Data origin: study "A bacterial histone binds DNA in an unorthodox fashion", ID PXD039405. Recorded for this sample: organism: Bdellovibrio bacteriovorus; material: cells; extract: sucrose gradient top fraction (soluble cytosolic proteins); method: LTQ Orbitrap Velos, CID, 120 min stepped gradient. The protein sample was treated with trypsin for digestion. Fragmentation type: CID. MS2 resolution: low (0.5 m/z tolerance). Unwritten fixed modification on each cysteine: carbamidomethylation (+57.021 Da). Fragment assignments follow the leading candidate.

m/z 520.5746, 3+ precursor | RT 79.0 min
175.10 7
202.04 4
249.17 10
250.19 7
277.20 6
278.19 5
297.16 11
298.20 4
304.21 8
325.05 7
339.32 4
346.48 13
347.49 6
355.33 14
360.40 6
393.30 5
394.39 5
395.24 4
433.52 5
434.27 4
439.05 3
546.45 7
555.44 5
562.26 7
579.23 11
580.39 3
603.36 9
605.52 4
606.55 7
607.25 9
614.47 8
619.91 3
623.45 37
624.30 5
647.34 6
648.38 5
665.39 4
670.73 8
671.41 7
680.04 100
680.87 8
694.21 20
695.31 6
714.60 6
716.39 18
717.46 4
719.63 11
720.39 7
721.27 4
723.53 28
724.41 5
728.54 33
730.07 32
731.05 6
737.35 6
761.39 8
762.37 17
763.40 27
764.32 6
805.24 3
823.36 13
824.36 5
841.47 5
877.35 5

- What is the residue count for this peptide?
  Residue count: 13.

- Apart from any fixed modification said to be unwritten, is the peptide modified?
  Negative.

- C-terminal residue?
  Residue: arginine (R).

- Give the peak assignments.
  175.10 y_1
304.21 y_2
579.23 y_4
694.21 y_5
823.36 y_6
623.45 y_10^2
680.04 y_11^2
723.53 y_12^2
202.04 b_2
737.35 b_7
297.16 b_3-H2O
607.25 b_6-NH3
580.39 y_4 13C
695.31 y_5 13C
824.36 y_6 13C

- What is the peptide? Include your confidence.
  NSIDHGIEDQFER
Confidence: near certain, 99%
Close rivals: n/a

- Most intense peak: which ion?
  For m/z 680.04, the assignment is y_11^2: the last 11 residues (IDHGIEDQFER), charge 2+.